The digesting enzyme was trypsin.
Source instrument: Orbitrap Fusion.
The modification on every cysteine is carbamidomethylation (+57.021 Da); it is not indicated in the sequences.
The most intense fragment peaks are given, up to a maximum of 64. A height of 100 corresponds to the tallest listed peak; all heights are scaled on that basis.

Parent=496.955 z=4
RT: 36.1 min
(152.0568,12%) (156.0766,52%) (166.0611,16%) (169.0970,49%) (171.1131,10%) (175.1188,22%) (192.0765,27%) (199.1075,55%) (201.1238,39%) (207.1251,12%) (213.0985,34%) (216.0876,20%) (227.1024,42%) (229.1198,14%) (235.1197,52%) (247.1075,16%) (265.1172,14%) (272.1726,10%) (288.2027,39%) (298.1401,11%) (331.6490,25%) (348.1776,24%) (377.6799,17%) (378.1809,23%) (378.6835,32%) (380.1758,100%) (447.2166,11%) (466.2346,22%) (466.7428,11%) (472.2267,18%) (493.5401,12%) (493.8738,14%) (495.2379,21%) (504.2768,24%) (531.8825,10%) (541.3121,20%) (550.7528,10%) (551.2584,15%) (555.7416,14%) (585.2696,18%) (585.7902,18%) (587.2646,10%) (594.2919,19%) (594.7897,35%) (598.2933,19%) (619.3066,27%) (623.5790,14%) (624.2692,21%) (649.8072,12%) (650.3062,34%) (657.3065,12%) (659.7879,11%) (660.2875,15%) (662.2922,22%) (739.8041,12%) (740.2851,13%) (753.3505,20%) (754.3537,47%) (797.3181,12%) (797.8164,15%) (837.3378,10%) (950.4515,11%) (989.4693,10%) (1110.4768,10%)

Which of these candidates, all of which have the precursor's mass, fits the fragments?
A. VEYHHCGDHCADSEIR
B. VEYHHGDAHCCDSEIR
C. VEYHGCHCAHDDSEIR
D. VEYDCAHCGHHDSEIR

Best fit: D

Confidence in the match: confident, 99%
Identified fragments:
- 288.2027: y2
- 201.1238: a2
- 378.6835: y6++
- 619.3066: y5
- 504.2768: y4
- 175.1188: y1
- 624.2692: y10++
- 660.2875: y11++ iso1
- 797.8164: y13++ iso1
- 493.8738: y12+++ iso1
- 229.1198: b2
- 555.7416: y9++
- 797.3181: y13++
- 739.8041: y12++
- 493.5401: y12+++
- 447.2166: y7++
- 659.7879: y11++
- 950.4515: y8
- 531.8825: y13+++
- 1110.4768: y9